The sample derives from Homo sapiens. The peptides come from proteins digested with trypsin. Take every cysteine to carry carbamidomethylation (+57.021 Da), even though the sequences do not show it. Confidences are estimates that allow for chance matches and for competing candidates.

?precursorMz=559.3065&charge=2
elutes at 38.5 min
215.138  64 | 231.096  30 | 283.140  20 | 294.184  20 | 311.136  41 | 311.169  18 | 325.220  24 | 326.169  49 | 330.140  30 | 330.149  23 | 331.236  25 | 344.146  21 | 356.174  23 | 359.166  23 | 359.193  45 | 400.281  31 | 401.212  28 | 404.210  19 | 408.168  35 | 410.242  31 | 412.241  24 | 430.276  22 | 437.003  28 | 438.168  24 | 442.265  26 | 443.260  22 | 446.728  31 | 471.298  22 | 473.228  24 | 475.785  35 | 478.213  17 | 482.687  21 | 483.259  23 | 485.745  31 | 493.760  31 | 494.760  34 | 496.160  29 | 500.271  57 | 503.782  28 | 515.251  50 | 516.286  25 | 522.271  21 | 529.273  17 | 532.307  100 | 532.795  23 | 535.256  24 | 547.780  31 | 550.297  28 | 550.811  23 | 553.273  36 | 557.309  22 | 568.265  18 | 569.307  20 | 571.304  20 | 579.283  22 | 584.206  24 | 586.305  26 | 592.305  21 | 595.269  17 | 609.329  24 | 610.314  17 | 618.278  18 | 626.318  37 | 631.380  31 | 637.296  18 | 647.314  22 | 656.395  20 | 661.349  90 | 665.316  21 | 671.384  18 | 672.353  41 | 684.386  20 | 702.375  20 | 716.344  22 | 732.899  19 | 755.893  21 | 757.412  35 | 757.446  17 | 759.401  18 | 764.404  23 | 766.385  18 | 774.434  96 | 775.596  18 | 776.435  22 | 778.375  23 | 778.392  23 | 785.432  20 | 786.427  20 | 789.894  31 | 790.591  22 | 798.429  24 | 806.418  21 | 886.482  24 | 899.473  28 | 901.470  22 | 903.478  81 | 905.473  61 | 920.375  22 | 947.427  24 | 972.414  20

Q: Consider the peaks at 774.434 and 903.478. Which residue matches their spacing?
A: The gap is 129.044, which matches glutamate (E), residue mass 129.043.

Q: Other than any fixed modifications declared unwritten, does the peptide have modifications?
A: The answer is no.

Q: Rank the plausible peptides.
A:
1) LTELEKALNS 99%

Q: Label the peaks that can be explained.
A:
  532.31 y5
  774.43 y7
  661.35 y6
  903.48 y8
  215.14 b2
  500.27 internal ELEK
  326.17 b3-H2O
  757.41 y7-NH3
  493.76 y9-H2O++
  550.30 p-H2O++
  442.27 internal LEKA
  586.31 b5
  785.43 b7
  404.21 y4
  757.45 a7

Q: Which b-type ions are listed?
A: b2, b5 and b7.